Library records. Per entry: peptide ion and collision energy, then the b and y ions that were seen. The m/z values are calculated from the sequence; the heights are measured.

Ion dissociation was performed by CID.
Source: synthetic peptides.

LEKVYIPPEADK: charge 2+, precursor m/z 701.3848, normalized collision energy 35
243.1339 2 b2
262.1397 1 y2
328.6661 1 y6 2+
333.1768 3 y3
371.2289 8 b3
385.2082 2 y7 2+
422.2524 1 b7 2+
462.2195 1 y4
470.2973 33 b4
516.2740 1 y9 2+
535.3000 2 b9 2+
559.2722 3 y5
580.3215 35 y10 2+
628.3321 2 b11 2+
633.3607 13 b5
644.8428 3 y11 2+
656.3250 100 y6
746.4447 57 b6
769.4091 19 y7
843.4974 2 b7
932.4724 60 y8
940.5502 1 b8
1031.5408 26 y9
1069.5928 3 b9
1140.6299 2 b10
1159.6357 3 y10
1255.6569 3 b11

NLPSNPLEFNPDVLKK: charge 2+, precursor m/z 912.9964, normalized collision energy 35
275.2078 1 y2
325.1870 1 b3
388.2918 1 y3
412.2191 1 b4
487.3603 3 y4
526.2620 1 b5
545.3006 1 y9 2+
602.3872 1 y5
623.3148 1 b6
650.3690 2 y11 2+
699.4399 6 y6
707.3904 4 y12 2+
736.3988 1 b7
799.4329 100 y14 2+
813.4828 6 y7
855.9749 9 y15 2+
865.4414 2 b8
960.5513 8 y8
1012.5098 2 b9
1089.5939 4 y9
1126.5527 3 b10
1202.6780 2 y10
1223.6055 1 b11
1299.7307 17 y11
1338.6324 2 b12
1413.7737 1 y12
1437.7009 1 b13
1500.8057 1 y13
1550.7849 1 b14
1597.8584 5 y14
1678.8799 1 b15

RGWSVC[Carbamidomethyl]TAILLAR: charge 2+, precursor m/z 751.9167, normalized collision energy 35
246.1561 4 y2
359.2401 15 y3
379.2502 11 y7 2+
400.2092 13 b3
424.1976 9 b7 2+
459.2655 33 y8 2+
459.7162 24 b8 2+
472.3242 21 y4
487.2412 32 b4
516.2582 15 b9 2+
552.3157 16 y10 2+
572.8002 21 b10 2+
585.4083 46 y5
586.3096 36 b5
629.3423 33 b11 2+
645.3553 18 y11 2+
656.4454 66 y6
673.8661 19 y12 2+
757.4930 13 y7
847.3879 22 b7
917.5237 44 y8
918.4250 81 b8
1016.5921 41 y9
1031.5092 93 b9
1103.6241 40 y10
1144.5931 94 b10
1257.6772 49 b11
1289.7035 19 y11
1328.7144 100 b12
1346.7250 75 y12

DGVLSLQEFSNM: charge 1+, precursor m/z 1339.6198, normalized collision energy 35
385.2082 1 b4
472.2402 3 b5
498.2017 2 y4
585.3243 6 b6
627.2443 4 y5
713.3828 19 b7
755.3029 32 y6
842.4254 56 b8
868.3869 16 y7
955.4189 22 y8
989.4938 100 b9
1068.5031 25 y9
1076.5259 55 b10
1167.5714 3 y10
1190.5688 55 b11
1224.5929 6 y11

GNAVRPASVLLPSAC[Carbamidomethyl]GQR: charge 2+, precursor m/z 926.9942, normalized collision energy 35
303.1775 1 y2
342.1772 2 b4
360.1990 3 y3
483.2800 1 b10 2+
498.2783 16 b5
501.2635 2 y9 2+
520.2296 3 y4
539.8220 3 b11 2+
588.3484 3 b12 2+
591.2668 4 y5
594.3137 3 y11 2+
595.3311 2 b6
666.3682 5 b7
667.3830 5 b14 2+
678.2988 7 y6
678.3586 7 y13 2+
753.4002 8 b8
756.4092 8 y14 2+
775.3516 50 y7
805.9434 7 y15 2+
839.9383 3 b17 2+
841.4620 11 y16 2+
852.4686 12 b9
888.4356 26 y8
898.4834 22 y17 2+
965.5527 17 b10
1001.5197 16 y9
1078.6367 67 b11
1100.5881 9 y10
1175.6896 3 b12
1187.6201 15 y11
1258.6572 4 y12
1262.7216 3 b13
1333.7587 10 b14
1355.7100 100 y13
1493.7893 5 b15
1511.8112 1 y14
1550.8108 5 b16
1610.8795 1 y15
1678.8694 14 b17

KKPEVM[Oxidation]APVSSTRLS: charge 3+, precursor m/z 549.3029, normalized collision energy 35
188.1212 1 y3 2+
219.1339 3 y2
242.1499 1 b4 2+
257.1972 3 b2
282.1610 1 y5 2+
325.6770 3 y6 2+
354.2500 2 b3
365.2018 5 b6 2+
375.2112 4 y7 2+
375.2350 4 y3
400.7204 43 b7 2+
423.7376 60 y8 2+
449.2468 17 b8 2+
459.2562 16 y9 2+
476.2827 22 y4
483.2926 4 b4
498.7810 45 b9 2+
542.2970 3 b10 2+
563.3148 30 y5
582.3081 7 y11 2+
582.3610 7 b5
585.8130 5 b11 2+
636.3369 4 b12 2+
650.3468 100 y6
695.3558 31 y13 2+
714.3874 9 b13 2+
729.3964 10 b6
749.4152 18 y7
759.4033 14 y14 2+
770.9294 7 b14 2+
800.4335 37 b7
846.4680 48 y8
897.4863 1 b8
917.5051 8 y9
996.5547 2 b9
1064.5405 1 y10
1083.5867 1 b10
1163.6089 1 y11
1170.6188 1 b11
1292.6515 1 y12

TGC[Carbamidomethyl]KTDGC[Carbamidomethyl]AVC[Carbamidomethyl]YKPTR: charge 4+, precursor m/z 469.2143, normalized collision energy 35
159.0764 6 b2
167.7763 1 y4 3+
175.1190 1 y1
187.1133 1 y3 2+
222.1308 1 y5 3+
224.1047 1 b4 2+
251.1608 1 y4 2+
274.6285 1 b5 2+
275.4743 1 y6 3+
276.1666 1 y2
308.4971 1 y7 3+
319.1071 2 b3
332.1420 6 b6 2+
332.1761 6 y8 3+
360.6527 3 b7 2+
373.2194 6 y3
412.7078 11 y6 2+
440.6680 8 b8 2+
442.8692 4 y11 3+
447.2020 5 b4
462.2420 19 y7 2+
476.1866 1 b9 2+
476.5517 1 y12 3+
497.7606 41 y8 2+
501.2126 2 b13 3+
501.3144 2 y4
519.2501 19 y13 3+
525.7208 2 b10 2+
548.2497 3 b5
567.2461 51 b15 3+
577.7759 13 y9 2+
591.6008 100 y15 3+
605.7361 1 b11 2+
606.2866 18 y10 2+
663.2767 6 b6
663.8001 6 y11 2+
664.3777 7 y5
687.2678 1 b12 2+
714.3239 8 y12 2+
720.2981 2 b7
751.3152 1 b13 2+
778.3714 1 y13 2+
799.8416 1 b14 2+
824.4083 2 y6
850.3655 1 b15 2+
858.3867 1 y14 2+
880.3287 1 b8
923.4767 1 y7
951.3659 1 b9
994.5139 1 y8
1050.4343 1 b10
1210.4650 1 b11
1211.5659 1 y10

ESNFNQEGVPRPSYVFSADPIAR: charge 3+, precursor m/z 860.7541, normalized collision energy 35
331.1248 1 b3
359.2401 1 y3
365.1981 1 y7 2+
438.7323 1 y8 2+
456.2929 11 y4
478.1932 1 b4
488.2665 1 y9 2+
571.3198 3 y5
613.3142 1 y11 2+
629.7942 1 b11 2+
642.3569 3 y6
678.3206 1 b12 2+
720.2947 2 b6
721.8366 1 b13 2+
729.3890 8 y7
739.8912 4 y13 2+
788.4175 100 y14 2+
803.3682 2 b14 2+
852.9025 2 b15 2+
866.4625 1 y16 2+
876.4574 10 y8
906.3588 1 b8
926.4366 2 b16 2+
930.9838 10 y17 2+
969.9527 2 b17 2+
975.5258 3 y9
995.0131 8 y18 2+
1005.4272 9 b9
1005.4713 9 b18 2+
1052.0345 15 y19 2+
1062.9847 3 b19 2+
1102.4800 5 b10
1111.5111 1 b20 2+
1125.5687 4 y20 2+
1168.0531 1 b21 2+
1182.5902 2 y21 2+
1203.5717 3 b22 2+
1225.6212 1 y11
1226.1062 1 y22 2+
1258.5811 1 b11
1322.6740 3 y12
1355.6339 1 b12
1442.6659 1 b13
1478.7750 1 y13
1575.8278 1 y14
1704.7976 1 b15
1851.8661 1 b16

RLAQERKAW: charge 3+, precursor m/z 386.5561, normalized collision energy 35
171.1184 1 b3 2+
205.0972 27 y1
235.1477 1 b4 2+
270.1924 5 b2
276.1343 9 y2
280.6688 27 y4 2+
299.6690 1 b5 2+
341.2296 12 b3
345.1901 2 y5 2+
377.7196 16 b6 2+
404.2292 3 y3
409.2194 1 y6 2+
441.7670 71 b7 2+
444.7379 6 y7 2+
469.2881 13 b4
477.2856 100 b8 2+
501.2800 8 y8 2+
560.3303 2 y4
598.3307 15 b5
689.3729 2 y5
754.4318 1 b6
817.4315 1 y6
888.4686 1 y7
1001.5527 1 y8

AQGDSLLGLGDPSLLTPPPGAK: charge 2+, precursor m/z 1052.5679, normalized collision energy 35
372.1514 10 b4
372.2242 10 y4
459.1834 1 b5
469.2769 14 y5
539.3188 1 y11 2+
566.3297 91 y6
572.2675 3 b6
625.3430 1 y13 2+
667.3774 28 y7
685.3515 11 b7
710.3958 1 y15 2+
742.3730 6 b8
766.9377 3 y16 2+
780.4614 10 y8
823.4798 1 y17 2+
855.4570 28 b9
893.5455 3 y9
912.4785 8 b10
924.5093 1 y19 2+
953.0200 6 y20 2+
980.5775 3 y10
1017.0493 1 y21 2+
1027.5055 56 b11
1077.6302 96 y11
1124.5582 1 b12
1192.6572 26 y12
1211.5902 2 b13
1249.6787 100 y13
1324.6743 9 b14
1362.7627 17 y14
1419.7842 83 y15
1437.7584 21 b15
1532.8683 24 y16
1538.8060 76 b16
1635.8589 2 b17
1645.9524 3 y17
1732.9116 4 b18
1732.9844 4 y18
1886.9858 1 b20
1905.0327 1 y20
1958.0229 1 b21

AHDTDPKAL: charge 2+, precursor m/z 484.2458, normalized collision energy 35
203.1390 3 y2
209.1033 9 b2
213.0926 1 b4 2+
272.1605 1 y5 2+
319.1324 1 b6 2+
322.6843 1 y6 2+
324.1302 4 b3
331.2340 2 y3
380.1978 1 y7 2+
383.1799 11 b7 2+
418.6985 20 b8 2+
425.1779 3 b4
428.2867 100 y4
540.2049 94 b5
637.2576 3 b6
644.3614 3 y6
759.3883 9 y7
765.3526 7 b7
836.3897 1 b8

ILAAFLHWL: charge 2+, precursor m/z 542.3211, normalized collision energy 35
227.1754 31 b2
298.2125 14 b3
318.1812 5 y2
358.2000 1 y5 2+
369.2496 9 b4
383.7342 1 b7 2+
393.7185 1 y6 2+
429.2371 3 y7 2+
455.2401 13 y3
476.7738 7 b8 2+
485.7791 4 y8 2+
516.3181 12 b5
568.3242 18 y4
629.4021 8 b6
715.3926 28 y5
766.4610 8 b7
786.4297 21 y6
857.4669 100 y7
952.5403 3 b8
970.5509 5 y8

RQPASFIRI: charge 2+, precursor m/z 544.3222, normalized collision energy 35
227.1321 22 b4 2+
285.1670 15 b2
288.2030 7 y2
318.1974 1 y5 2+
344.1823 5 b6 2+
353.7159 1 y6 2+
400.7243 11 b7 2+
401.2871 5 y3
402.2423 3 y7 2+
453.2568 9 b4
466.2716 15 y8 2+
478.7749 100 b8 2+
540.2889 1 b5
635.3875 5 y5
687.3573 53 b6
706.4246 5 y6
800.4413 53 b7
803.4774 68 y7
931.5359 62 y8
956.5425 3 b8

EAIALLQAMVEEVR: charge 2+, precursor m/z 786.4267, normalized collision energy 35
274.1874 16 y2
314.1711 8 b3
385.2082 19 b4
403.2299 30 y3
481.2422 3 y8 2+
498.2922 30 b5
532.2725 84 y4
537.7842 1 y9 2+
594.3263 5 y10 2+
611.3763 37 b6
629.8448 4 y11 2+
631.3409 53 y5
686.3868 7 y12 2+
739.4349 30 b7
762.3815 71 y6
810.4720 29 b8
833.4186 82 y7
941.5125 30 b9
961.4772 100 y8
1040.5809 50 b10
1074.5612 77 y9
1169.6234 24 b11
1187.6453 24 y10
1258.6824 18 y11
1298.6660 11 b12
1371.7665 1 y12
1397.7345 21 b13